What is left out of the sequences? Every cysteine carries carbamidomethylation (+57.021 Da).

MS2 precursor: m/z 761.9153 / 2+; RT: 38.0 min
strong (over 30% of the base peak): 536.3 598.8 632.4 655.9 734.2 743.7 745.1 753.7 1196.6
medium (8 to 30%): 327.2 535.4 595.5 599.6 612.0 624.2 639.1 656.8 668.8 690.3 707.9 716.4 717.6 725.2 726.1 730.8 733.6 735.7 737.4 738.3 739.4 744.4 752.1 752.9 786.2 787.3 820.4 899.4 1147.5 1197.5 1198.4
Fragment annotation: 327.2 = b3+, 535.4 = b5-H2O+, 536.3 = b5-NH3+, 598.8 = y12++, 624.2 = b6+, 655.9 = y13++, 737.4 = b7+, 752.9 = parent-H2O++, 753.7 = parent-NH3++, 786.2 = y8+, 899.4 = y9+, 1196.6 = y12+, 1197.5 = y12+ M+1
Proposed peptides:
  VINPEAINNPAAATK	very likely, 90%
Mods: none
Chemical formula: C66H111N19O22
Calculated mass: 1521.8151 Da
Precursor error: +0.6 ppm
Share of listed intensity explained: 43%
Backbone bonds with an ion: 4 of 14
Measured neutral mass: 1521.816 Da
Residues whose order the peaks leave open: V1-I2, P4-A6, N8-K15

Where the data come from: Cleavage enzyme: trypsin. These are CID spectra. Fragment m/z values are accurate only to about 0.5.